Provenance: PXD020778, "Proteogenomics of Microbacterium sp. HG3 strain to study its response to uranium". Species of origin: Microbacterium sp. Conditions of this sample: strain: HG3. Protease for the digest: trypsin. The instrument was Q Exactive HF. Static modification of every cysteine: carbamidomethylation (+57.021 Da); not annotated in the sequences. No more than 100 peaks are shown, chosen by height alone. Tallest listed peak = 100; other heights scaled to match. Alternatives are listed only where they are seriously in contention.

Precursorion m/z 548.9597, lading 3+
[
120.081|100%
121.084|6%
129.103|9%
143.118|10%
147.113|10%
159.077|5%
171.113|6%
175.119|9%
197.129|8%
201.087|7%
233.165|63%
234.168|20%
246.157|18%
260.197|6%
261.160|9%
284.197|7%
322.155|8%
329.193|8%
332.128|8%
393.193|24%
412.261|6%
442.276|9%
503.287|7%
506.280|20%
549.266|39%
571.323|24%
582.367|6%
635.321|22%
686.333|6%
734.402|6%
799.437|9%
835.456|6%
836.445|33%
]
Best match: VALLNAAEEVELAM[Oxidation]R [high]
Mods: oxidation on M14
Elemental formula: C70H121N19O24S
Theoretical neutral mass: 1643.8553 Da
Error: +1.2 ppm
Explained intensity: 30%
Cleavages seen: 8 of 14
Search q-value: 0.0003
Measured neutral mass: 1643.857 Da
Order not shown by the fragments: V1-A2, L4-A6, A7-V10
Peaks accounted for: a2 = 143.12; b2 = 171.11; y1 = 175.12; b3 = 284.20; y2 = 322.16; y3-64 = 329.19; y3 = 393.19; y4-64 = 442.28; y4 = 506.28; y5-64 = 571.32; b6 = 582.37; y5 = 635.32; y7-64 = 799.44